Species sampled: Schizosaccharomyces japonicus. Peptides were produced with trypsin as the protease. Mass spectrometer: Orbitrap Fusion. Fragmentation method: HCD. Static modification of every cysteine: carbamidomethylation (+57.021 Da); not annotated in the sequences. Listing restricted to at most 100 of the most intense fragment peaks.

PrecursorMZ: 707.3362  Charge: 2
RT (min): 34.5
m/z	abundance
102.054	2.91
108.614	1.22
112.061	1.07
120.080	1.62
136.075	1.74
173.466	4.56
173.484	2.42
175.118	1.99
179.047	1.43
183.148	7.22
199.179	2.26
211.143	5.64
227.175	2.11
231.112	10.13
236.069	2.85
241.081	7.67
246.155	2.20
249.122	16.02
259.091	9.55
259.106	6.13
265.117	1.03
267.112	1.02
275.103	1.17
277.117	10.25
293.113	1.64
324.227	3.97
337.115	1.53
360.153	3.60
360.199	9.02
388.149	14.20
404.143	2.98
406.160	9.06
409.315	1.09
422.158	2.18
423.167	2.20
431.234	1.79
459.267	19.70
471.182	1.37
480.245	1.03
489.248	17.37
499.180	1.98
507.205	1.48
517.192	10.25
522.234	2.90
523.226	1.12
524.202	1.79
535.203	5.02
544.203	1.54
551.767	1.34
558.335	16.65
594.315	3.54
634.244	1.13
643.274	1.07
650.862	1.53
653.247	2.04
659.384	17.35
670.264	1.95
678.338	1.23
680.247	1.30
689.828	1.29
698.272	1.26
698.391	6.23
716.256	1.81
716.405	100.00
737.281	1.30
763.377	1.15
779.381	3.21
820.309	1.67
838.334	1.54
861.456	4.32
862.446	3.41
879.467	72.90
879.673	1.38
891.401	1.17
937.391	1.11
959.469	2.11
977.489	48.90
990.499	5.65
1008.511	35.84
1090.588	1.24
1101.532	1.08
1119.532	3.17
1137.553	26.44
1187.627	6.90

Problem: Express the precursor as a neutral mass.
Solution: 1412.658 Da, from (m/z − 1.00728) × 2.

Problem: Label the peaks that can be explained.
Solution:
175.12	y1+
246.16	y2+
360.20	y3+
459.27	y4+
558.34	y5+
659.38	y6+
716.41	y7+
879.47	y8+
1008.51	y9+
1137.55	y10+
277.12	b2+
406.16	b3+
535.20	b4+
698.27	b5+
698.39	y7-H2O+
861.46	y8-H2O+
862.45	y8-NH3+
431.23	y8-H2O++
990.50	y9-H2O+
1119.53	y10-H2O+
259.11	b2-H2O+
388.15	b3-H2O+
517.19	b4-H2O+
737.28	b6-H2O+
937.39	b8-H2O+
102.05	a1+
249.12	a2+
507.21	a4+
241.08	internal-EE-H2O
259.09	internal-EE
265.12	internal-EY-CO
275.10	internal-EY-H2O
293.11	internal-EY
404.14	internal-EEY-H2O
422.16	internal-EEY
120.08	imm. F
136.08	imm. Y

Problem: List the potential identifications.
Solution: EFEEYGTVVNAR
Estimated confidence: 0.99
Apparently also in the isolation window: LLPIPTTSTQQSK [z=2] - b2+ 227.18, b3+ 324.23, y6+ 678.34, y9+ 977.49, y11+ 1187.63